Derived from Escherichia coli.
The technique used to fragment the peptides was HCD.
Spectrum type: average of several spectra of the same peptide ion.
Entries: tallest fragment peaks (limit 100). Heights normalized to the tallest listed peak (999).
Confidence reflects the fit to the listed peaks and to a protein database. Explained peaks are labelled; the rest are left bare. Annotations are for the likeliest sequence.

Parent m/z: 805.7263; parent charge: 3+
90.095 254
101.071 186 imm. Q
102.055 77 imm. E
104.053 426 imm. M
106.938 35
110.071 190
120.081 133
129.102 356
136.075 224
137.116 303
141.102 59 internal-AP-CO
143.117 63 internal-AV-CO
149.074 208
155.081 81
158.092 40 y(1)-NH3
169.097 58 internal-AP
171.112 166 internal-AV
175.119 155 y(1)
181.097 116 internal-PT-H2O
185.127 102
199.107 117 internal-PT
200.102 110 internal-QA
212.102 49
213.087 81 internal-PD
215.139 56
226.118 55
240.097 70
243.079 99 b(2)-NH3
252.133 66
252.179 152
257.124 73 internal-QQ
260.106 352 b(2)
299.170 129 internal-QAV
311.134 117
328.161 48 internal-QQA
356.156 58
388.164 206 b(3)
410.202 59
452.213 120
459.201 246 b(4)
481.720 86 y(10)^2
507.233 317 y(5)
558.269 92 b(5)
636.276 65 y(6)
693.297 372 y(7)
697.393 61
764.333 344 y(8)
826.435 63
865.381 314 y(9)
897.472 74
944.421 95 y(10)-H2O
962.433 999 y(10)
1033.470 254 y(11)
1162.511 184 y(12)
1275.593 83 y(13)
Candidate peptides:
- MQQAVPDKELLEAPTAGEGATCR (0.99)
Mods: none | Formula: C100H167N29O36S2 | Monoisotopic mass: 2414.1570 Da | Intensity explained: 68% | Bonds covered: 14 of 22 | Source protein: Quinolinate synthase (nadA, P11458) | Residues: 270-292 | Stretches of unproven order: M1-Q2, P6-L10, G19-C22